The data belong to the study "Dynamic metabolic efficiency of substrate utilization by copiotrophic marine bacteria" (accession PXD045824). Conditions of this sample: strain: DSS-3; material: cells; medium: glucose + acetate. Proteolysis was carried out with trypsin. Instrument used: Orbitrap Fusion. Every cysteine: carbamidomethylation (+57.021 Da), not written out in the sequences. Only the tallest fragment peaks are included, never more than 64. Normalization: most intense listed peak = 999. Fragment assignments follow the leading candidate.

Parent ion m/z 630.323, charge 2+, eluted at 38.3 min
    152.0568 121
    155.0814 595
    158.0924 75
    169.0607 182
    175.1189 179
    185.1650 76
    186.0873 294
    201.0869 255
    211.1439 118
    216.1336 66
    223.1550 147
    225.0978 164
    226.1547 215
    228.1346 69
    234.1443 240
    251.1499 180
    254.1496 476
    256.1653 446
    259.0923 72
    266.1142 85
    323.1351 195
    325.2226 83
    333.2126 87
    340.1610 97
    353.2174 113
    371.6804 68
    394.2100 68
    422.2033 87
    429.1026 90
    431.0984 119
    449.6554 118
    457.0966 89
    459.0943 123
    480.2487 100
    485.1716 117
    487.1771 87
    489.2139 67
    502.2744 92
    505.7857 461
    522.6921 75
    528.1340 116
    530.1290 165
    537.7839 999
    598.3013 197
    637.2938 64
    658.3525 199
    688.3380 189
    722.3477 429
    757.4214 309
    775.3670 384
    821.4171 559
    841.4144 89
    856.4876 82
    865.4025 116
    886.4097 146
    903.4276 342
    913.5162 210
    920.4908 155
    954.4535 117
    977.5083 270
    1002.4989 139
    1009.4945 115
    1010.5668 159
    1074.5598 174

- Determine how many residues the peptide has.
  A total of 12 residues.

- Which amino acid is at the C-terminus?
  K (lysine).

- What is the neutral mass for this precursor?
  Computed: 1258.631 Da. Method: (m/z − 1.00728) × 2.

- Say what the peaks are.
  a2 at 158.09; b2-NH3 at 169.06; b2 at 186.09; y2-H2O at 216.13; y2 at 234.14; internal PGV at 254.15; internal GVV at 256.17; b3-NH3 at 266.11; b4-NH3 at 323.14; y3 at 333.21; b4 at 340.16; internal PGVV at 353.22; b5-NH3 at 422.20; y4 at 480.25; internal VNQM[Oxidation] at 489.21; y10-CH4SO 2+ at 505.79; y10 2+ at 537.78; y6-CH4SO at 658.35; y6 at 722.35; y7-CH4SO at 757.42; y7 at 821.42; y8-CH4SO at 856.49; y8 at 920.49; y9 at 977.51; y10-CH4SO at 1010.57; y10 at 1074.56

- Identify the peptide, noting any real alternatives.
  ANPGVVNQM[Oxidation]VSK, probability 99%

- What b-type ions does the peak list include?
  b2 and b4.

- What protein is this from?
  Aspartyl/glutamyl-tRNA(Asn/Gln) amidotransferase subunit B (gatB, Q5LPK1, Ruegeria pomeroyi), residues 488 to 499.